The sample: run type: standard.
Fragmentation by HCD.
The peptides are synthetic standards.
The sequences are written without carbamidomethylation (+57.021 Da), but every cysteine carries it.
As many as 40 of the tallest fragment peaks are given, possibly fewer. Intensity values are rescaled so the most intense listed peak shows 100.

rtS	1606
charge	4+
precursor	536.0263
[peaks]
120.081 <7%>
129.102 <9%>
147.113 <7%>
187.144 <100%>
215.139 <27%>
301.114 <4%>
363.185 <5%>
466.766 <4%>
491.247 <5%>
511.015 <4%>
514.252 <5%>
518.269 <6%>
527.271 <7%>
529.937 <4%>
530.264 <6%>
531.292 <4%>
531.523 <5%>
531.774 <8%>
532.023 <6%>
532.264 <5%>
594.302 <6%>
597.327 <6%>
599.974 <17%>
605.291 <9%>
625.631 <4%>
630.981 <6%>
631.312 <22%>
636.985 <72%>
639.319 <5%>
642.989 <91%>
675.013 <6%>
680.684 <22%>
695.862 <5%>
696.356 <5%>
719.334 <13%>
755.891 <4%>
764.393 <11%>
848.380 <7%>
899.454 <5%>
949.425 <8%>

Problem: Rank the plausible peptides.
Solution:
1. TLEGNVHLKSLTENNQTDK, probability 0.99

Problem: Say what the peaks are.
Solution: 129.102 y1-H2O | 147.113 y1 | 187.144 a2 | 215.139 b2 | 301.114 int EGN | 363.185 y3 | 491.247 y4 | 531.292 b10-H2O++ | 531.523 parent-H2O++++ | 531.774 parent-NH3++++ | 532.023 parent-NH3++++ 13C | 599.974 y16+++ | 605.291 y5 | 639.319 y11++ | 642.989 y17+++ | 680.684 y18+++ | 695.862 y12++ | 719.334 y6 | 764.393 y13++ | 848.380 y7 | 899.454 y16++ | 949.425 y8

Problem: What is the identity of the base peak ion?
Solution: The peak at m/z 187.144 is assigned to a2, which represents the first 2 residues (TL), charge 1+, minus CO.

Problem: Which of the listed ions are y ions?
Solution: y1, y3, y4, y5, y6, y7, y8, y11, y12, y13, y16, y17 and y18.

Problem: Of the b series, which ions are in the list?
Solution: b2.